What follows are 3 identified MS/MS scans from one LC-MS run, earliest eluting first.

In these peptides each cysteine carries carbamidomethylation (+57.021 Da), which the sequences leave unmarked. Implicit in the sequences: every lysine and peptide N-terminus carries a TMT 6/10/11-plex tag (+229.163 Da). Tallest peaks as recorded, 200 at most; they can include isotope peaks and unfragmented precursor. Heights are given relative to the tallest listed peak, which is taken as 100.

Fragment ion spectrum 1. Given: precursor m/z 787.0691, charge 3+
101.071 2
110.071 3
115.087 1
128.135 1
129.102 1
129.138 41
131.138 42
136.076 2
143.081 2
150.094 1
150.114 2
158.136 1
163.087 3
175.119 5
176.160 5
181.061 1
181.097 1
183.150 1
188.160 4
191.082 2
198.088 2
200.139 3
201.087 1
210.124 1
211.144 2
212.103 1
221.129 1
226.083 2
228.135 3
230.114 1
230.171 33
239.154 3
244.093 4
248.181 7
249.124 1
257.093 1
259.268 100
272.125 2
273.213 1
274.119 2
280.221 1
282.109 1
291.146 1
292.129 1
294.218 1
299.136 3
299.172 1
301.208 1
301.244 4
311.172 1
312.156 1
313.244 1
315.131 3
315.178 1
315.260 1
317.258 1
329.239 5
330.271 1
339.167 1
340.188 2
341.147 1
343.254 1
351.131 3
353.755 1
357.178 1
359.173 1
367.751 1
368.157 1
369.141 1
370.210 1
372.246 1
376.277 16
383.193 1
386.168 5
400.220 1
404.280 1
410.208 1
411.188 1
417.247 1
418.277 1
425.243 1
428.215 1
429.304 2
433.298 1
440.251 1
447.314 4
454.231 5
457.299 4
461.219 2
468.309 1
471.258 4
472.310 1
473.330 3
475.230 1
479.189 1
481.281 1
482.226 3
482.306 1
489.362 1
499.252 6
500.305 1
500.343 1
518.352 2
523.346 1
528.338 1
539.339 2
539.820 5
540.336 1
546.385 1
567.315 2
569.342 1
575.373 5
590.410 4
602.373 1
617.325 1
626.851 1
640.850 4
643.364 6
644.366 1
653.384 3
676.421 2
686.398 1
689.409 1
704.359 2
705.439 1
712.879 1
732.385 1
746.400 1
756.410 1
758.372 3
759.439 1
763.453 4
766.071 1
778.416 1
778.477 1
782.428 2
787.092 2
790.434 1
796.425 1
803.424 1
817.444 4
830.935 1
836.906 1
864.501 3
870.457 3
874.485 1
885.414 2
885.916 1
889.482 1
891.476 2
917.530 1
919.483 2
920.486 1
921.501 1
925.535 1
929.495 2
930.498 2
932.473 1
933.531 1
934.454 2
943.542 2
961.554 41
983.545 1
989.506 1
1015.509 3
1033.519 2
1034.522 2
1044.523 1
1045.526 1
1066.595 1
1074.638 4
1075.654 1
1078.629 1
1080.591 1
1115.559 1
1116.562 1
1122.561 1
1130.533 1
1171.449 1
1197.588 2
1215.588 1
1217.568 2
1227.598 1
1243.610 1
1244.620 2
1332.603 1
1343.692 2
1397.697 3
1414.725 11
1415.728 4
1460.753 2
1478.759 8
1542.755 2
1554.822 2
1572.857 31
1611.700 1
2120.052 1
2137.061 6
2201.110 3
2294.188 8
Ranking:
* KFTQDSDM[Oxidation]DLSAEIER [90%]
Organism: Bacillus subtilis
Ions assigned:
Q immonium: 101.071
reporter ion: 128.135
reporter ion: 129.138
reporter ion: 131.138
y1: 175.119
intact tag: 230.171
b1^2: 294.218
b2^2: 367.751
y3-NH3: 400.220
y3: 417.247
b3^2: 418.277
b4^2: 482.306
b5^2: 539.820
y5: 617.325
b7^2: 640.850
y6: 704.359
y7: 817.444
y8: 932.473
y9-CH4SO: 1015.509
b5: 1078.629
y10-CH4SO: 1130.533
y11-CH4SO: 1217.568
y12-CH4SO: 1332.603
b9-CH4SO: 1478.759
b9: 1542.755
Probable second peptide in the scan: VQADFENYK, 2+, precursor 786.43. Ions: y1 376.277, b2 457.299, b3 528.338, y2 539.339, b4 643.364, y3 653.384, y4 782.428, b5 790.434, y5 929.495, b7 1033.519, y6 1044.523, y7 1115.559

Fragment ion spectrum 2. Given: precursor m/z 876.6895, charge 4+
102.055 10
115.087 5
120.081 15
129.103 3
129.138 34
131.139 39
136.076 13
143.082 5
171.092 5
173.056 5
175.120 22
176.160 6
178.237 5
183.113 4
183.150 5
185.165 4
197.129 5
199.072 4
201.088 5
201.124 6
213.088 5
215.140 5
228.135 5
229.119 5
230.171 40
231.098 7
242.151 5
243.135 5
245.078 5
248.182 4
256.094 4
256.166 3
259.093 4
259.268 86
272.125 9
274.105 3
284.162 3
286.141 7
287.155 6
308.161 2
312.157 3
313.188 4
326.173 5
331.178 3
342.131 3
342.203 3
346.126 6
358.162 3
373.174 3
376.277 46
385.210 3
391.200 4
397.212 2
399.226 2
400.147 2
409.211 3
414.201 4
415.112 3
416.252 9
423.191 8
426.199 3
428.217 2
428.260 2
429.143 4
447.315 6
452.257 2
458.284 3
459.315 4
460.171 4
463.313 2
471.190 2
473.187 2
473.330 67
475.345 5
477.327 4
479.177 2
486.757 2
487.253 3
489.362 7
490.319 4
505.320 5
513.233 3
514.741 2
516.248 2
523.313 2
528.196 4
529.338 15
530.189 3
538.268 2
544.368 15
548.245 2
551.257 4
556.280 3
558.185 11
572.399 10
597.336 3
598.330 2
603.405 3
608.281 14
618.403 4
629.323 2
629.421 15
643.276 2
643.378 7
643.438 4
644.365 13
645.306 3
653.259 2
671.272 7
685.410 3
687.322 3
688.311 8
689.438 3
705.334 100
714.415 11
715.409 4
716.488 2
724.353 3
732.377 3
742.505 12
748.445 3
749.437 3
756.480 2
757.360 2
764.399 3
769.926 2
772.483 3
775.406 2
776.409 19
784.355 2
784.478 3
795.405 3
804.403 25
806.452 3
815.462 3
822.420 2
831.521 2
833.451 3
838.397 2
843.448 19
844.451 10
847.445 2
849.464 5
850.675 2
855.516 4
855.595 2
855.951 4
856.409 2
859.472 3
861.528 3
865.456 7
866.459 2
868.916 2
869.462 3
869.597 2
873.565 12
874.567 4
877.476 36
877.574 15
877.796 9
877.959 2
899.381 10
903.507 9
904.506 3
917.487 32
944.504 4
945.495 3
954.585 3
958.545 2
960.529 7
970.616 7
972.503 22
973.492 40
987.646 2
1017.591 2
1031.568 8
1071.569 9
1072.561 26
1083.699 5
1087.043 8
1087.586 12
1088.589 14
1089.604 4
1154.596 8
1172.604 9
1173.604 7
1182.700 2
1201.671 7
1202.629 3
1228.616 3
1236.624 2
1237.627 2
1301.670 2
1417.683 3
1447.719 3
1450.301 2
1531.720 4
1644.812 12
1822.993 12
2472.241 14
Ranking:
* WINAEEVTENNIAELTSGTDGIIVPGGFGDR [99%]
Organism: Bacillus subtilis
Ions assigned:
E immonium: 102.055
F immonium: 120.081
reporter ion: 129.138
reporter ion: 131.139
y1: 175.120
intact tag: 230.171
int. GTD-H2O: 256.094
int. GTD: 274.105
int. DGI: 286.141
int. EEV: 358.162
int. DGII: 399.226
b1: 416.252
int. INAE: 428.217
b2: 529.338
y5: 551.257
y6: 608.281
b3: 643.378
y7-H2O: 687.322
y7-NH3: 688.311
y7: 705.334
b4: 714.415
y8: 804.403
y17-H2O^2: 822.420
y9: 917.487
a6: 944.504
b6: 972.503
b7: 1071.569
y11: 1087.586
y11+i: 1088.589
b8-H2O: 1154.596
y12: 1202.629
b9: 1301.670
y15: 1447.719
y17-NH3: 1644.812

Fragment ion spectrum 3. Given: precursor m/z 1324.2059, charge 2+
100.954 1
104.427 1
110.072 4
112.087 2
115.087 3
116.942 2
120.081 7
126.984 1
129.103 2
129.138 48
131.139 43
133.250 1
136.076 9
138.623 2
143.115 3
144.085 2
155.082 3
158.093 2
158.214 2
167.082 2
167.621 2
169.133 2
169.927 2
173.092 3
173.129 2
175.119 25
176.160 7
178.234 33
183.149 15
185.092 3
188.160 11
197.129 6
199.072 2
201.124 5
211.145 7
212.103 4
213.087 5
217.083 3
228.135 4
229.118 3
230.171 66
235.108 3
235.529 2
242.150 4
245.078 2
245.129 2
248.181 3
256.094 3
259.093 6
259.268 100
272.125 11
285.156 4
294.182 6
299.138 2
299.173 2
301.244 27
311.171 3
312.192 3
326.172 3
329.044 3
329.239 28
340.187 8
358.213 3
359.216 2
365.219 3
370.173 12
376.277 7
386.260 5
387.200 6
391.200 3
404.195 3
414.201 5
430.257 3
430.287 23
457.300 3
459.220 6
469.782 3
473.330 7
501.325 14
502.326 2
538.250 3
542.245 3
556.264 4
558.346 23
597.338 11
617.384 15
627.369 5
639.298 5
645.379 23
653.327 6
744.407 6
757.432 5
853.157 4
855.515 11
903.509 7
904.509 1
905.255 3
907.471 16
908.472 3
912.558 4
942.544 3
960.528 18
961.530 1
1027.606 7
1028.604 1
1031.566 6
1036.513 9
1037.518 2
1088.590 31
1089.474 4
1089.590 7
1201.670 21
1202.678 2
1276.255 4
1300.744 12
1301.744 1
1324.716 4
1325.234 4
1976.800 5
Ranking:
* VTAGSPITAVENIEEYFPLPDR [90%]
Organism: Bacillus subtilis
Ions assigned:
R-NH3 immonium: 112.087
F immonium: 120.081
reporter ion: 129.138
reporter ion: 131.139
Y immonium: 136.076
y1-NH3: 158.093
y1: 175.119
intact tag: 230.171
int. PIT-H2O: 294.182
a1: 301.244
int. PIT: 312.192
int. LPD: 326.172
b1: 329.239
int. FPL: 358.213
y3-NH3: 370.173
y3: 387.200
int. AVEN: 414.201
b2: 430.287
a3: 473.330
b3: 501.325
b3+i: 502.326
b4: 558.346
y5: 597.338
a5: 617.384
b5-H2O: 627.369
b5: 645.379
y6: 744.407
b7: 855.515
y7: 907.471
y7+i: 908.472
b9: 1027.606
b9+i: 1028.604
y8: 1036.513
y8+i: 1037.518

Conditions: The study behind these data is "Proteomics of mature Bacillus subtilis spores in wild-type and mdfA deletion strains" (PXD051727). Sampled organism(s): Bacillus subtilis PY79. The study asks how metabolic differentiation during sporulation, which depends on the mdfA (yjbA) gene, affects the proteome of mature Bacillus subtilis spores. Wild-type and mdfA deletion spores were labelled with two TMT10plex tags (129C and 130N), combined, and split into eight high-pH reversed-phase fractions. Experimental condition: strain: PY79; material: mature spores; extract: high pH reversed-phase peptide fraction; fraction: 3. For digestion, trypsin was used. Source instrument: Orbitrap Fusion.